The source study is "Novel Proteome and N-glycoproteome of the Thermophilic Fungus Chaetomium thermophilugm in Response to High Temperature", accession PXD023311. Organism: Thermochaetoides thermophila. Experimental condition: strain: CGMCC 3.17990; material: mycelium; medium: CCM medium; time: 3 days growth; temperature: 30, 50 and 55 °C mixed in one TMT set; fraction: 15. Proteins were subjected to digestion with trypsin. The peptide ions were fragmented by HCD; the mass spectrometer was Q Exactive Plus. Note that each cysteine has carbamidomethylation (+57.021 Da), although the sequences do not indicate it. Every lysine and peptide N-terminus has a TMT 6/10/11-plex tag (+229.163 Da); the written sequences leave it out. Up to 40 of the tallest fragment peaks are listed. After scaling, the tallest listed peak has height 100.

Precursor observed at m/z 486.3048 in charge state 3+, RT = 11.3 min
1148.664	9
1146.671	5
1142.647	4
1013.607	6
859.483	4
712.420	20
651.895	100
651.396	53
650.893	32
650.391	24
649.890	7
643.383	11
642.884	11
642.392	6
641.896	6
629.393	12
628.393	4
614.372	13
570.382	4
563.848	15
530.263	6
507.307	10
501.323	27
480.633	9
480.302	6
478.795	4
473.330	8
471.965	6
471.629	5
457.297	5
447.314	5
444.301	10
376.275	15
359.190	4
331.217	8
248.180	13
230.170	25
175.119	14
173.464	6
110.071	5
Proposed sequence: TIGPNVNKR (very strong)
Modifications: only the fixed ones
Calculated monoisotopic mass: 1455.8927 Da
Precursor mass error: -0.1 ppm
Explained intensity: 33%
Cleavages seen: 5 of 8
Taxon: Chaetomium thermophilum
Observed mass: 1455.893 Da
Termini: one end was not made by the enzyme
Ion assignments:
1148.664	9 "none"
1146.671	5 "none"
1142.647	4 "none"
1013.607	6 "y7+"
859.483	4 "none"
712.420	20 "b5+"
651.895	100 "none"
651.396	53 "none"
650.893	32 "none"
650.391	24 "none"
649.890	7 "none"
643.383	11 "none"
642.884	11 "none"
642.392	6 "none"
641.896	6 "b8++"
629.393	12 "y3-NH3+"
628.393	4 "none"
614.372	13 "none"
570.382	4 "none"
563.848	15 "y8++"
530.263	6 "none"
507.307	10 "y7++"
501.323	27 "b3+"
480.633	9 "precursor-NH3+++"
480.302	6 "precursor-H2O+++"
478.795	4 "y6++"
473.330	8 "a3+"
471.965	6 "none"
471.629	5 "none"
457.297	5 "none"
447.314	5 "none"
444.301	10 "b2+"
376.275	15 "none"
359.190	4 "none"
331.217	8 "b1+"
248.180	13 "none"
230.170	25 "intact tag"
175.119	14 "y1+"
173.464	6 "none"
110.071	5 "none"